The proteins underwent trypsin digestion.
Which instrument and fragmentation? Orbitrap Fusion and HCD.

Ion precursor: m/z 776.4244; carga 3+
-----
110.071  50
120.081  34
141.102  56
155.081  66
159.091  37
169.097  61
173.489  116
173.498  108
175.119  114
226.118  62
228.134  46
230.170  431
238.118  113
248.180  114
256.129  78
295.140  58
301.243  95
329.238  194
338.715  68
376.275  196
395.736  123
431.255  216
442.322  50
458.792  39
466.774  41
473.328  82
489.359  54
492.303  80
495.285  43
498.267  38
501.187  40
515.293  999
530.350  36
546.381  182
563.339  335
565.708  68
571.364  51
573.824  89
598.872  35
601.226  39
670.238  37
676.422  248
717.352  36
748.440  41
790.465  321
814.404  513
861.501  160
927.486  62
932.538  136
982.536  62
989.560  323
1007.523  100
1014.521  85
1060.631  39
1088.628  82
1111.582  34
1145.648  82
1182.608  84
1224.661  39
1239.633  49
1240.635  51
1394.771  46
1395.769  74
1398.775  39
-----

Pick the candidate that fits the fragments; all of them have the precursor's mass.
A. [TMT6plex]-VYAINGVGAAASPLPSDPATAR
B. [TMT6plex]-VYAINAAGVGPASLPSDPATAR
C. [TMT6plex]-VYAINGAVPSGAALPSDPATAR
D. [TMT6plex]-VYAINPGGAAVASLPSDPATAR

(B)
For the b and y ions, the match counts are 13 for A, 18 for B, 10 for C and 11 for D.

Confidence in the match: confident, 99%
Annotation:
y1	175.119
y5	515.293
y7	717.352
y8	814.404
y9	927.486
y10	1014.521
y12	1182.608
y13	1239.633
b1	329.238
b2	492.303
b3	563.339
b4	676.422
b5	790.465
b6	861.501
b7	932.538
b8	989.560
b9	1088.628
b10	1145.648
y5-17	498.267
a1	301.243
a9	1060.631
internal PA-28	141.102
internal GP	155.081
internal PA	169.097
internal GPA	226.118
internal IN	228.134
internal PAS-18	238.118
internal PAS	256.129
whole tag	230.170
y13 M+1	1240.635